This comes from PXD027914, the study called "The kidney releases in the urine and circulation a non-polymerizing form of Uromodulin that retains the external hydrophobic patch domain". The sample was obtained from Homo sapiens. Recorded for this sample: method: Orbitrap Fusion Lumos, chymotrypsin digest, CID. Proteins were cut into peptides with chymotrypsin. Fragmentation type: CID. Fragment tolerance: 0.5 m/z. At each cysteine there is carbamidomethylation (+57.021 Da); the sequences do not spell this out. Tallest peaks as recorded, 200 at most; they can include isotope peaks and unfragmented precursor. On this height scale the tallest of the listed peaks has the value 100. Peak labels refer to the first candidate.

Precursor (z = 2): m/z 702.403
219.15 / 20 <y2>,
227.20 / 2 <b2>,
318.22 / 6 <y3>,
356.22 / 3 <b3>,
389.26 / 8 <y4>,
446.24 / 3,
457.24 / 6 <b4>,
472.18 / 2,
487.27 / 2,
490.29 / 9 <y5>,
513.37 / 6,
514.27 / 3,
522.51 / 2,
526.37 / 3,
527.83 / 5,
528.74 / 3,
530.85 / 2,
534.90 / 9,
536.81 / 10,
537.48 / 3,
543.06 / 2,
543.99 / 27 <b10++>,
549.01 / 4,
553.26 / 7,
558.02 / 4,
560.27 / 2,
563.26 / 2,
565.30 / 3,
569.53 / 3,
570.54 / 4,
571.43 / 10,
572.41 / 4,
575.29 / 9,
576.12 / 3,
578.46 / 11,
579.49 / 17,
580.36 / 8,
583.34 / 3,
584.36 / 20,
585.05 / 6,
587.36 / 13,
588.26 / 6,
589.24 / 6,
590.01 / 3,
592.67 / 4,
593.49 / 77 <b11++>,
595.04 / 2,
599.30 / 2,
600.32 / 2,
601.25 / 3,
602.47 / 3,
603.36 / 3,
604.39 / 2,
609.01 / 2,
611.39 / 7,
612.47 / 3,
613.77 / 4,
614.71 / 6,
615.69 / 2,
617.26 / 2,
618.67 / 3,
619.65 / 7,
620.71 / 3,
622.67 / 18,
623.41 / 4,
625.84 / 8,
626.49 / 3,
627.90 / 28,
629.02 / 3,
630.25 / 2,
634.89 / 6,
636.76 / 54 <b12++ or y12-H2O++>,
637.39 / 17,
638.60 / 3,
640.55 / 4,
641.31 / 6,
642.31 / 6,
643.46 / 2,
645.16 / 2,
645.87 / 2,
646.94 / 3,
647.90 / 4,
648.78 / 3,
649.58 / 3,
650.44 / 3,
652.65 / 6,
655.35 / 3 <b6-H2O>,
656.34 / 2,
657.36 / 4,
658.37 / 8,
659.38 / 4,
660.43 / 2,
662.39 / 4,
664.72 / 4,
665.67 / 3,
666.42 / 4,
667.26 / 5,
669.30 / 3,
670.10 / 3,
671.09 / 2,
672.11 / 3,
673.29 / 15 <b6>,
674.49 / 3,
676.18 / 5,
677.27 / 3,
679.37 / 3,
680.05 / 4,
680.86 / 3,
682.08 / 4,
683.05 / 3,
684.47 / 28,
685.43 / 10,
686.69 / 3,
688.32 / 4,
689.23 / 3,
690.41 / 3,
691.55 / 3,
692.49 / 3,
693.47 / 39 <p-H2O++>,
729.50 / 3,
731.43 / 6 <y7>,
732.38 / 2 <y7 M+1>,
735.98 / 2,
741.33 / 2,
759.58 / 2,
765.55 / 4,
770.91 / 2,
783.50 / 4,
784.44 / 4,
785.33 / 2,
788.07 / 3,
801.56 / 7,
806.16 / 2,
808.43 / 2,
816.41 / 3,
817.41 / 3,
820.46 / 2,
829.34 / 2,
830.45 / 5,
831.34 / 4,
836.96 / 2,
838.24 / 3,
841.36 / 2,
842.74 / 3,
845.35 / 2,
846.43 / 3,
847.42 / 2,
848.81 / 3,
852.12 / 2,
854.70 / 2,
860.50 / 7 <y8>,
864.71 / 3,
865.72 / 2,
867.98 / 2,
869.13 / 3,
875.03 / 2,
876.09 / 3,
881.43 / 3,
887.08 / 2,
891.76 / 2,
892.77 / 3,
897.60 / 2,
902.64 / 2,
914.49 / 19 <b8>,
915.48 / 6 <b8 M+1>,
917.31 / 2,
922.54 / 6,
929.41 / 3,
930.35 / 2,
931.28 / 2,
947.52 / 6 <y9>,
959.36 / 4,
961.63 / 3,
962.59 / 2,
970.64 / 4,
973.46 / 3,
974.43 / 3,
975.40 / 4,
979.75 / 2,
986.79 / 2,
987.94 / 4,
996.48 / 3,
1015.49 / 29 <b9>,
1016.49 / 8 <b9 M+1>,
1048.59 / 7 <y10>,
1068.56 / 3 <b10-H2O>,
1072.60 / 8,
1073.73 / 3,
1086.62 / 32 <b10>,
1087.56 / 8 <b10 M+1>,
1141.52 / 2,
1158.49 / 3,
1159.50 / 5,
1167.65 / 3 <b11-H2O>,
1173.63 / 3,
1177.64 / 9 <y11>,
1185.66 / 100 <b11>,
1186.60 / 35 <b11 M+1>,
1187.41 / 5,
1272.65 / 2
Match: LLETSEKITAVSL
Conf.: 99%
Modifications: none
Calculated monoisotopic mass: 1402.7919 Da
Protein match: Pro-epidermal growth factor (EGF, P01133)
Position in protein: 195-207
Species: Homo sapiens
Residues the ladder does not order: K7-I8, S12-L13